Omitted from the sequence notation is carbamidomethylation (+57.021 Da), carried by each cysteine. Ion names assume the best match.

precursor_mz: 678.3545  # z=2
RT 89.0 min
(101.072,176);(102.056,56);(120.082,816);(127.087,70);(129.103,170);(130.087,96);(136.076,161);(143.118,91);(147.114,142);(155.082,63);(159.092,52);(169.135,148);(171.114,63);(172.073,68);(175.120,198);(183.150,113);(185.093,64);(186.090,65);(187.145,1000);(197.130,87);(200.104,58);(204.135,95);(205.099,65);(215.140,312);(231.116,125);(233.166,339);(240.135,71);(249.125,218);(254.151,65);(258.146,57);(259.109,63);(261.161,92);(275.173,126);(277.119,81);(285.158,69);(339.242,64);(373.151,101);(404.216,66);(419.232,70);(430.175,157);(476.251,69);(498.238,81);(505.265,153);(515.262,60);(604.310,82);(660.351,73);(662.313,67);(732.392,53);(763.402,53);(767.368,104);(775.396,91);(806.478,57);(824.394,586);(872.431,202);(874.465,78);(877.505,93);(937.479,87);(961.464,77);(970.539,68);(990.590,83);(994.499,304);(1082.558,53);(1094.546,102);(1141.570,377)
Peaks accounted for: 175.12 y_1 +R | 476.25 y_4 +TAE | 604.31 y_5 +Q | 767.37 y_6 +Y | 824.39 y_7 +G | 937.48 y_8 +I | 994.50 y_9 +G | 1141.57 y_10 +F | 215.14 b_2 +TI | 419.23 b_4 +FG | 197.13 b_2-18 | 187.15 a_2 | 143.12 int GI-28 | 171.11 int GI | 205.10 int FG | 233.17 int IF-28 | 261.16 int IF | 101.07 Imm-Q | 102.06 Imm-E | 120.08 Imm-F | 136.08 Imm-Y
Sequences that fit:
#1 TIFGIGYQTAER (99%)
PTMs: none
Elemental formula: C61H94N16O19
Calculated monoisotopic mass: 1354.6881 Da
Mass error: +4.7 ppm
Intensity explained: 57%
Bond coverage: 8 of 11
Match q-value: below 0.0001
Source protein: Small ribosomal subunit protein uS13m (CAALFM_CR08400CA, Q5A357)
Taxon: Candida albicans

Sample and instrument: Sample from Candida albicans. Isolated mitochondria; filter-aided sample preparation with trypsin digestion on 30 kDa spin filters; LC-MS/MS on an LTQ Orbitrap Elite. The proteins were cleaved with trypsin. Spectra from LTQ Orbitrap Elite, fragmentation method HCD.